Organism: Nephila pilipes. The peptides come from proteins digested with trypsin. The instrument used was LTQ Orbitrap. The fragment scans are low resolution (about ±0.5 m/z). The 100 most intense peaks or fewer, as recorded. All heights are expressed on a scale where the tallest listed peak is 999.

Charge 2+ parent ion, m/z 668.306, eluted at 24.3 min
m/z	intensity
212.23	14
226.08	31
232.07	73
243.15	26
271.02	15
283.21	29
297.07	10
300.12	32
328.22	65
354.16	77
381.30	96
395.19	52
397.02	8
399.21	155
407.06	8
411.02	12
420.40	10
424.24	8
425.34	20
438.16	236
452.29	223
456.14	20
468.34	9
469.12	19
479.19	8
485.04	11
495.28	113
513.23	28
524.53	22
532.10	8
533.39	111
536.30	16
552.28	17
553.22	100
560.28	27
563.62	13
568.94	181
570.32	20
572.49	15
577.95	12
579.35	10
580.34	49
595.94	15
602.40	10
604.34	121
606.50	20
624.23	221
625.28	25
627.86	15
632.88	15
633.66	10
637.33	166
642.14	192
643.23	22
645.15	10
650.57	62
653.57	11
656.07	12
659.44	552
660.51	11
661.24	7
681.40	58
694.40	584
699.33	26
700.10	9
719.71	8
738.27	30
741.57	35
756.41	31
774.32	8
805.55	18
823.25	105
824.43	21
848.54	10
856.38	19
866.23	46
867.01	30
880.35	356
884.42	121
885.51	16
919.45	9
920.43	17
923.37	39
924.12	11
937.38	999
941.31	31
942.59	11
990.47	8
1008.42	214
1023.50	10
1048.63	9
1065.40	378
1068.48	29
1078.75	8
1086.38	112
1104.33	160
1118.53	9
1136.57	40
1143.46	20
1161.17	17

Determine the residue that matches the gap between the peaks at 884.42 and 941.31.
Observed difference: 56.89. Matching residue: glycine (G). Residue mass: 57.02.

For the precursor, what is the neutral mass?
It comes to 1334.597 Da, via (m/z − 1.00728) × 2.

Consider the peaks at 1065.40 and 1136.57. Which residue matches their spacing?
The spacing of 71.17 matches alanine (A), whose residue mass is 71.04.

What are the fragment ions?
937.38 y10, 694.40 y7, 659.44 precursor-H2O^2+, 1065.40 y12, 880.35 y9, 438.16 b7-H2O, 452.29 y4, 624.23 b9-H2O, 1008.42 y11, 642.14 b9, 568.94 y13^2+, 637.33 y6, 1104.33 b14, 399.21 b6, 604.34 y14^2+, 884.42 b12, 495.28 b8-H2O, 1086.38 b14-H2O, 533.39 y12^2+, 823.25 y8, 381.30 b6-H2O, 232.07 y2, 328.22 b5, 681.40 b10-H2O, 395.19 y3, 580.34 y5, 866.23 b12-H2O, 1136.57 y13, 923.37 b13-H2O, 300.12 a5, 941.31 b13, 756.41 b11, 738.27 b11-H2O, 513.23 b8, 699.33 b10, 243.15 a4, 625.28 b9-H2O 13C, 643.23 b9 13C, 824.43 y8 13C, 456.14 b7, 885.51 b12 13C

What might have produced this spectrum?
#1 AGAAGAGGEGGQGYGR - 0.99

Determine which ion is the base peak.
m/z 937.38 is due to y10, that is, the last 10 residues (GGEGGQGYGR), charge 1+.